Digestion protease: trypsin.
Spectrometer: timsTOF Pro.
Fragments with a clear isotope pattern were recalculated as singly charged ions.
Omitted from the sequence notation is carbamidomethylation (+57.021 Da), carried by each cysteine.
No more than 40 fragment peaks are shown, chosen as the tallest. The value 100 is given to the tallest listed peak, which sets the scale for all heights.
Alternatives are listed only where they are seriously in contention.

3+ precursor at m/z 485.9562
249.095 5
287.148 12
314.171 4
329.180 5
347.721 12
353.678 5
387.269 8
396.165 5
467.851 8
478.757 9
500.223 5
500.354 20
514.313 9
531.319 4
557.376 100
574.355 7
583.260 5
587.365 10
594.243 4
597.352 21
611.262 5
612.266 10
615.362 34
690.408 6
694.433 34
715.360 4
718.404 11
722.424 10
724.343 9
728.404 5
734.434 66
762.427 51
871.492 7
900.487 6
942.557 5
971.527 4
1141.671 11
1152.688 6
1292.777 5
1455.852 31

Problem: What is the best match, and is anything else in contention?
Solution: FRPLTFHGLVLR
Posterior probability: 0.99
Other possibilities: none in contention

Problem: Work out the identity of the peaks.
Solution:
| m/z | ion |
|---|---|
| 557.376 | y5 |
| 734.434 | a6 |
| 762.427 | b6 |
| 615.362 | b5 |
| 694.433 | y6 |
| 1455.852 | precursor |
| 597.352 | b5-H2O |
| 500.354 | y4 |
| 287.148 | b2-NH3 |
| 347.721 | y6^2+ |
| 587.365 | a5 |
| 514.313 | b4 |
| 478.757 | b8^2+ |
| 387.269 | y3 |
| 1152.688 | y10 |
| 942.557 | y8 |